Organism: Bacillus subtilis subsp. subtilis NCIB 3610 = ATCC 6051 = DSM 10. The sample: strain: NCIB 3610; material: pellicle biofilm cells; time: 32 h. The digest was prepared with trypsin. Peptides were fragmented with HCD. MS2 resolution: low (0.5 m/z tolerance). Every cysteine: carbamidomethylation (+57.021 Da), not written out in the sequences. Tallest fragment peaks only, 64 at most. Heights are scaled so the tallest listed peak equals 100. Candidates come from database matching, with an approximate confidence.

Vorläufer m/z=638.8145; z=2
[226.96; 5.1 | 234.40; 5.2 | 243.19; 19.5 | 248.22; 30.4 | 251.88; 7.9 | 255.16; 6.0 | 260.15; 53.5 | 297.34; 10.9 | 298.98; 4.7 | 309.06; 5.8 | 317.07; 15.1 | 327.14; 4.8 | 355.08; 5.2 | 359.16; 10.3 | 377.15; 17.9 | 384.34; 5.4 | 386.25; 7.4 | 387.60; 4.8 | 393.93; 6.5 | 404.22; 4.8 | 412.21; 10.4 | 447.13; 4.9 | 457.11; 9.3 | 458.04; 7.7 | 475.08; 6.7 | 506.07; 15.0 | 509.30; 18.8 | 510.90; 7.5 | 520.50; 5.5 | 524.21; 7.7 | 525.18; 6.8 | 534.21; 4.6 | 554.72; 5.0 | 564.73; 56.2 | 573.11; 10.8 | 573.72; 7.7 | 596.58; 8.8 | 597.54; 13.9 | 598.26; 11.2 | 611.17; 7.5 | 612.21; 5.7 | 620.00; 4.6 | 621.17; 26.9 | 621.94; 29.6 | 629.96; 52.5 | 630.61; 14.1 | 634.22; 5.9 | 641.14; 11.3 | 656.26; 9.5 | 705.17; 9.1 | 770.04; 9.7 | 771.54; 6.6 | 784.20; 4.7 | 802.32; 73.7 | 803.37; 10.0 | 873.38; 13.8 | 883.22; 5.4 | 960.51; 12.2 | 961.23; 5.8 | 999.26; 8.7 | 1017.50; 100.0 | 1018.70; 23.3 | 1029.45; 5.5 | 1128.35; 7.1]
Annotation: 248.22 -> y2, 377.15 -> y3, 506.07 -> y4, 634.22 -> y5, 705.17 -> y6, 802.32 -> y7, 873.38 -> y8, 960.51 -> y9, 1017.50 -> y10, 509.30 -> y10²⁺, 573.11 -> y11²⁺, 260.15 -> b2, 317.07 -> b3, 404.22 -> b4, 475.08 -> b5, 1029.45 -> b10, 359.16 -> y3-H2O, 243.19 -> b2-NH3, 298.98 -> b3-H2O, 457.11 -> b5-H2O, 883.22 -> b9-NH3, 447.13 -> a5, 629.96 -> p-H2O²⁺, 803.37 -> y7 13C, 1018.70 -> y10 13C
Top candidate: MQGSAPAKEETK (prob. 0.99)
Mods: none
Elemental formula: C52H89N15O20S
Theoretical neutral mass: 1275.6129 Da
Mass error: +1.2 ppm
Intensity explained: 58%
Bond coverage: 10 of 11
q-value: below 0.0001
Source protein: Methionine--tRNA ligase (metG, P37465)
Position in protein: 536-547
Species: Bacillus subtilis
Precursor neutral mass: 1275.614 Da
Order not fixed by the main ion series: T11-K12